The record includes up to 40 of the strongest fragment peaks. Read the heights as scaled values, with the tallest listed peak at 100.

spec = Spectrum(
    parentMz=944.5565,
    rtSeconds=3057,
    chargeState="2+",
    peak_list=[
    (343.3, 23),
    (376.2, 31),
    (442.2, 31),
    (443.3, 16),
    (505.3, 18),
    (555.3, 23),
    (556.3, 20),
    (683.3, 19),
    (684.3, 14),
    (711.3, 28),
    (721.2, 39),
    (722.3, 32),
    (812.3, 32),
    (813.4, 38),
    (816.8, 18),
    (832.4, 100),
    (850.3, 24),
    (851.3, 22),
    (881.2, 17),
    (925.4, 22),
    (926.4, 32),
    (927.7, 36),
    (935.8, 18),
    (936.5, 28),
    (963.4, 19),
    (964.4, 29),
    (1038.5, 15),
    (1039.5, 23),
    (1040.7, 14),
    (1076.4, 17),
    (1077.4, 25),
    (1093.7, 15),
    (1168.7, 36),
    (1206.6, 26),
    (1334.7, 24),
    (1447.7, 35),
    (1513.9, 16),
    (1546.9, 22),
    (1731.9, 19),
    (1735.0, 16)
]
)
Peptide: (tmt)-LVLQEILESEEK(tmt) 0.99
Calculated monoisotopic mass: 1887.0970 Da
Mass error: +0.7 ppm
Matched intensity: 42%
Backbone bonds with an ion: 10 of 11
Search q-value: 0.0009
Taxon: Homo sapiens
Termini: one end was not made by the enzyme
Residues whose order the peaks leave open: S9-E10
What each peak is:
b1: 343.3
y1: 376.2
b2: 442.2
y2: 505.3
b3: 555.3
b4: 683.3
y4: 721.2
b5: 812.3
y5-H2O: 832.4
y5: 850.3
b6: 925.4
prec-H2O^2: 935.8
y6: 963.4
b7: 1038.5
y7: 1076.4

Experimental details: The sample is from Homo sapiens. Experimental condition: material: cells (streptavidin-enriched proximity-labeled proteins); genotype: doxycycline-inducible AT1R-APEX overexpression; extract: biotin-streptavidin enrichment; method: TMT multiplexed labeling, Orbitrap. Cleaved with trypsin. Acquired with CID fragmentation. The fragment scans are low resolution (about ±0.5 m/z).